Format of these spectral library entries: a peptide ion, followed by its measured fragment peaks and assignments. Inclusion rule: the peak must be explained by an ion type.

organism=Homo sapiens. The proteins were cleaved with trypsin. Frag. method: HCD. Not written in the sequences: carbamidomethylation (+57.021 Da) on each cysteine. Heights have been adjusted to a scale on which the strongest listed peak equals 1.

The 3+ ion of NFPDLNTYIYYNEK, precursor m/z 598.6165
120.081|0.37 <imm(F)>
129.102|0.06 <y1-H2O>
130.086|0.04 <y1-NH3>
136.076|1.00 <imm(Y)>
147.113|0.07 <y1>
185.092|0.07 <int PD-CO>
213.087|0.27 <int PD>
216.098|0.04 <int NT>
234.123|0.65 <a2>
244.093|0.05 <int NE>
244.108|0.03 <b2-H2O>
249.160|0.11 <int YI-CO>
258.145|0.06 <y2-H2O>
262.118|0.14 <b2>
276.155|0.08 <y2>
277.154|0.08 <int YI>
278.113|0.05 <int YN>
299.139|0.05 <int YY-CO>
326.171|0.12 <int PDL>
327.133|0.04 <int YY>
373.171|0.09 <y3-NH3>
390.198|0.22 <y3>
407.156|0.04 <int YNE>
440.214|0.18 <int YIY>
441.176|0.04 <int YYN>
457.171|0.02 <b4-NH3>
474.198|0.02 <b4>
536.234|0.03 <y4-NH3>
541.262|0.07 <int TYIY>
553.261|0.27 <y4>
570.219|0.04 <int YYNE>
587.281|0.05 <b5>
699.298|0.02 <y5-NH3>
701.325|0.04 <b6>
704.325|0.03 <int PDLNTY>
716.324|0.56 <y5>
758.359|0.03 <y12-NH3++>
784.366|0.04 <b7-H2O>
785.349|0.05 <b7-NH3>
802.372|0.06 <b7>
829.409|0.37 <y6>
948.410|0.02 <b8-NH3>
992.471|0.10 <y7>
1093.519|0.04 <y8>
1207.559|0.03 <y9>
1435.676|0.02 <y11>
Confidence in the match: 99%

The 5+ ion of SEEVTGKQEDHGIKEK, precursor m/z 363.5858
110.072|0.15 <imm(H)>
129.103|1.00 <y1-H2O>
130.087|0.16 <y1-NH3>
147.113|0.15 <y1>
183.114|0.60 <int VT-H2O>
186.124|0.18 <int GK>
189.088|0.62 <a2>
201.124|0.22 <int VT>
217.083|0.44 <b2>
258.146|0.14 <y2-H2O>
276.156|0.15 <y2>
346.125|0.19 <b3>
347.208|0.09 <y6-H2O++>
356.213|0.35 <y6++>
404.252|0.11 <y3>
404.553|0.07 <y10+++>
413.726|0.09 <y7++>
423.559|0.52 <y11+++>
457.242|0.79 <y12+++>
469.242|0.09 <y8-H2O++>
478.250|0.08 <y8++>
490.265|0.09 <y13+++>
490.599|0.10 <y13+++ 13C>
533.768|0.37 <y9-NH3++>
542.281|0.19 <y9++>
574.357|0.28 <y5>
606.328|0.06 <y10++>
634.834|0.17 <y11++>
685.359|0.11 <y12++>
711.417|0.08 <y6>
Confidence in the match: 99%

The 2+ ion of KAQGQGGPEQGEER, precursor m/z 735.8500
175.120|0.21 <y1>
182.130|0.03 <b2-H2O>
186.088|0.08 <int QG>
200.104|0.35 <int AQ>
200.139|0.12 <b2>
257.125|0.13 <int AQG>
304.163|0.44 <y2>
310.188|0.14 <b3-H2O>
311.173|0.06 <b3-NH3>
314.146|0.09 <int QGQ>
328.199|0.16 <b3>
385.183|0.06 <int AQGQ>
385.222|0.06 <b4>
422.695|0.03 <y7++>
490.227|0.26 <y4>
496.254|0.08 <b5-NH3>
513.279|0.14 <b5>
570.300|0.06 <b6>
627.278|0.23 <y12-H2O++>
671.804|0.13 <y13++>
726.848|0.42 <p-H2O++>
727.342|1.00 <p-NH3++>
844.382|0.31 <y7>
853.411|0.09 <b9>
901.404|0.30 <y8>
958.424|0.90 <y9>
981.473|0.08 <b10>
1069.460|0.12 <y10-NH3>
1126.478|0.07 <y11-NH3>
1143.506|0.63 <y11>
1167.534|0.20 <b12>
1296.589|0.07 <b13>
1342.604|0.35 <y13>
Confidence in the match: 90%

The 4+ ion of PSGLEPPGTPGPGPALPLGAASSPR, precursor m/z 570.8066
183.149|0.27 <int LP-CO>
211.144|0.15 <int LP>
268.165|0.15 <int PLG>
272.171|0.06 <y2>
309.155|0.10 <int PGPG>
323.170|0.09 <y7++>
327.200|0.08 <a4>
339.201|0.07 <int GPAL>
353.182|0.13 <int PPGT>
355.196|0.10 <b4>
359.202|0.09 <y3>
428.238|0.47 <y9++>
436.252|0.10 <int PGPAL>
446.235|0.30 <y4>
477.244|0.25 <int PGPGPA>
484.240|0.41 <b5>
517.273|0.27 <y5>
581.292|0.12 <b6>
588.311|0.18 <y6>
645.332|1.00 <y7>
645.859|0.08 <y14++>
722.900|0.25 <y16++>
735.364|0.19 <b8>
758.417|0.26 <y8>
818.406|0.13 <b9-H2O>
836.414|0.34 <b9>
855.469|0.65 <y9>
Confidence in the match: 99%